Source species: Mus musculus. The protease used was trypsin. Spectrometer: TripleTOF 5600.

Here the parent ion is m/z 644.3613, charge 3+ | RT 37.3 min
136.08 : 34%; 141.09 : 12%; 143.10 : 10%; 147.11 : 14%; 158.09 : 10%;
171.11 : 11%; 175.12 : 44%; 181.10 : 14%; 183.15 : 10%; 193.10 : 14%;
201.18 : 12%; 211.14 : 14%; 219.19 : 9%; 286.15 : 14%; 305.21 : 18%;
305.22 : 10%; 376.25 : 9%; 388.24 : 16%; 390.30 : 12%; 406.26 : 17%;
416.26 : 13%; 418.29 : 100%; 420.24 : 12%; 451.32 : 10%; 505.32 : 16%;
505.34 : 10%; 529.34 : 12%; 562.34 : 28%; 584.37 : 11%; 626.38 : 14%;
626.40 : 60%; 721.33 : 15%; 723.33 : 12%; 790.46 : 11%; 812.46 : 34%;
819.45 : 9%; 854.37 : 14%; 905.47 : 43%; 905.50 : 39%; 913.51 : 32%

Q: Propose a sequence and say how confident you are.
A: (itraq8)-TVGIDDLTGEPLIQR
Reliability: confident, 99%

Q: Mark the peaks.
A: 626.40 y5, 175.12 y1, 905.50 b6, 812.46 y7, 913.51 y8, 562.34 b3, 406.26 b1, 505.32 b2, 211.14 int PL, 286.15 y2-NH3, 416.26 y3, 529.34 y4, 171.11 int GI, 790.46 b5, 183.15 int PL-CO, 158.09 y1-NH3